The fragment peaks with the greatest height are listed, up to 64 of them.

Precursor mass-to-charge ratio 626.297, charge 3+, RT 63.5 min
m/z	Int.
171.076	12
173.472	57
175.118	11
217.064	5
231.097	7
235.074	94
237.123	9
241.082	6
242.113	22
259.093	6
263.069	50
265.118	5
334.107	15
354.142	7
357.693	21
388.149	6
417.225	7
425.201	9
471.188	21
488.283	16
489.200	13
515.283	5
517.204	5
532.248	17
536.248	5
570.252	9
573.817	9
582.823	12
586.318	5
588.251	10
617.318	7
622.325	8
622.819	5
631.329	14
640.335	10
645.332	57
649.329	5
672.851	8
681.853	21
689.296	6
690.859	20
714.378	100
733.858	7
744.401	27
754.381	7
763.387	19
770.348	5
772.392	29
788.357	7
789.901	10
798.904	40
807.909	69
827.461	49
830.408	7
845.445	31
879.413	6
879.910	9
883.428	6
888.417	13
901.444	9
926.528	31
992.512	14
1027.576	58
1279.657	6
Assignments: 175.118 -> y1; 488.283 -> y4; 714.378 -> y6; 357.693 -> y6^2; 827.461 -> y7; 926.528 -> y8; 1027.576 -> y9; 582.823 -> y10^2; 1279.657 -> y11; 640.335 -> y11^2; 690.859 -> y12^2; 772.392 -> y13^2; 807.909 -> y14^2; 888.417 -> y15^2; 263.069 -> b2; 334.107 -> b3; 573.817 -> y10-18^2; 631.329 -> y11-18^2; 681.853 -> y12-18^2; 763.387 -> y13-18^2; 798.904 -> y14-18^2; 879.413 -> y15-18^2; 879.910 -> y15-17^2; 517.204 -> b9-17^2; 235.074 -> a2; 237.123 -> int(YT-28); 265.118 -> int(YT); 354.142 -> int(TN[Deamidated]H)
Proposed peptides:
#1 TC[Carboxymethyl]AYTN[Deamidated]HTVLPEALER (99%)
Modified residues: carboxymethylation on C2 and deamidation on N6
Chemical formula: C80H125N21O29S
Bonds covered: 12 of 15
Order not fixed by the main ion series: P11-E12, A13-E15

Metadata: Sample species: Sus scrofa. Sample conditions: material: vocal fold; treatment: native (not decellularized). Proteins were cut into peptides with trypsin. These spectra were measured on Orbitrap Fusion.